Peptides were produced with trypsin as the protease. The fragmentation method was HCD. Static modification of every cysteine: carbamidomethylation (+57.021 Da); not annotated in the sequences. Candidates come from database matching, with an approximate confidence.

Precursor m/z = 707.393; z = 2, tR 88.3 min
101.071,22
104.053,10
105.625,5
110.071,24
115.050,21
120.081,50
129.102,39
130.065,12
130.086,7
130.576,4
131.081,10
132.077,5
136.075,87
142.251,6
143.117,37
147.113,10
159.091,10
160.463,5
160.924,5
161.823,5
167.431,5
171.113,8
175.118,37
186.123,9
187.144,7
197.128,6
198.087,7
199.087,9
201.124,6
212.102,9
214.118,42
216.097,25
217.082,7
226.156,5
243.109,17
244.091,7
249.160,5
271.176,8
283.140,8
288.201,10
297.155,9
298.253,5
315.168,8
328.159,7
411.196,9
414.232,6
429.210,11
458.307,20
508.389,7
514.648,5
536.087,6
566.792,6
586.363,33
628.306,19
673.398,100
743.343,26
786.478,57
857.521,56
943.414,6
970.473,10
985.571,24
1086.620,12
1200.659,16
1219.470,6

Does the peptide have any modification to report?
Reportable modification: yes; carbamylation on the N-terminus.

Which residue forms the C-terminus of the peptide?
Arginine, symbol R.

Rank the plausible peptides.
(+43.01)-AVNTQALSGAGILR, probability 99%

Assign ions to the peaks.
y1 at 175.12 | y2 at 288.20 | y4 at 458.31 | y6 at 586.36 | y7 at 673.40 | y8 at 786.48 | y9 at 857.52 | y10 at 985.57 | y11 at 1086.62 | y12 at 1200.66 | b1 at 115.05 | b2 at 214.12 | b3 at 328.16 | b4 at 429.21 | b6 at 628.31 | y2-NH3 at 271.18 | b4-H2O at 411.20 | a2 at 186.12 | int GI-CO at 143.12 | int GI at 171.11 | int NT-H2O at 198.09 | int LS at 201.12 | int NT at 216.10 | int TQAL at 414.23 | immonium Q at 101.07

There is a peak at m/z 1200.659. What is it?
m/z 1200.659 is labelled y12, which refers to the last 12 residues (NTQALSGAGILR), charge 1+.

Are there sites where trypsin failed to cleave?
No missed cleavages.